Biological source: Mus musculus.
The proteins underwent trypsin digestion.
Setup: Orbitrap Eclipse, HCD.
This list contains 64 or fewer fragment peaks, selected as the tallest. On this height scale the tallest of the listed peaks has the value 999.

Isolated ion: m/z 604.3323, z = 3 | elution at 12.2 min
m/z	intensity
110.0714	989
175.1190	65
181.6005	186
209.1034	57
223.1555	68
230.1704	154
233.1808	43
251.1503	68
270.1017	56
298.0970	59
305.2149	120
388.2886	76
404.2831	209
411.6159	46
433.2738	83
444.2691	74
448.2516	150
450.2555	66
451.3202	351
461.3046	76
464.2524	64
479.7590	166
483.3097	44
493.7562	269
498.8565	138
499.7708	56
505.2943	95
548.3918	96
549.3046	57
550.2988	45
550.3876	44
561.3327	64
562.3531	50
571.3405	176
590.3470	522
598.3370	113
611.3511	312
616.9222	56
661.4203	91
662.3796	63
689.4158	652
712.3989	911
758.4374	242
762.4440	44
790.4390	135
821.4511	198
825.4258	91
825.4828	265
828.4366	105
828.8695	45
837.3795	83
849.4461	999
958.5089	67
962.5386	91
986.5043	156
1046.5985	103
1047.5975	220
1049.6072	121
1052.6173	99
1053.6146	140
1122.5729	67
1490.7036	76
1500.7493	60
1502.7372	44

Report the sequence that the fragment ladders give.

Taking the precursor at m/z 604.3323 with its charge of 3+, we get a neutral mass of 1809.975 Da.

y fragments, read from the C-terminus, starting with one water and one proton (19.018):
y1 451.3202: +432.3024 = K(+304.21)
y2 611.3511: +160.0309 = C(+57.02)
y3 712.3989: +101.0478 = T
y4 825.4828: +113.0839 = L/I
y5 962.5386: +137.0558 = H
y6 1122.5729: +160.0343 = C(+57.02)
MH+ - last y ion: 688.41 = a gap, left open

Start at 1.007 (a proton) and follow the b series from the N-terminus:
b1 404.2831: +403.2758 = V with the terminal +304.21
b2 461.3046: +57.0215 = G
b3 590.3470: +129.0424 = E
b4 689.4158: +99.0688 = V
b5 849.4461: +160.0303 = C(+57.02)
b6 986.5043: +137.0582 = H

Calculated mass 1809.973 Da; matched peptide (tmtpro)-VGEVC(cam)HITC(cam)K(tmtpro). Telling L from I takes more than these masses.

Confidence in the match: 99%
Fragment assignments:
m/z 849.4461: b5
m/z 110.0714: immonium H
m/z 712.3989: y3
m/z 689.4158: b4
m/z 590.3470: b3
m/z 451.3202: y1
m/z 611.3511: y2
m/z 493.7562: b6++
m/z 825.4828: y4
m/z 404.2831: b1
m/z 821.4511: a5
m/z 986.5043: b6
m/z 305.2149: whole tag
m/z 661.4203: a4
m/z 962.5386: y5
m/z 461.3046: b2
m/z 251.1503: internal HI
m/z 223.1555: internal HI-CO
m/z 958.5089: a6
m/z 1122.5729: y6
m/z 298.0970: internal C(cam)H
m/z 270.1017: internal C(cam)H-CO
m/z 562.3531: a3
m/z 550.2988: b7++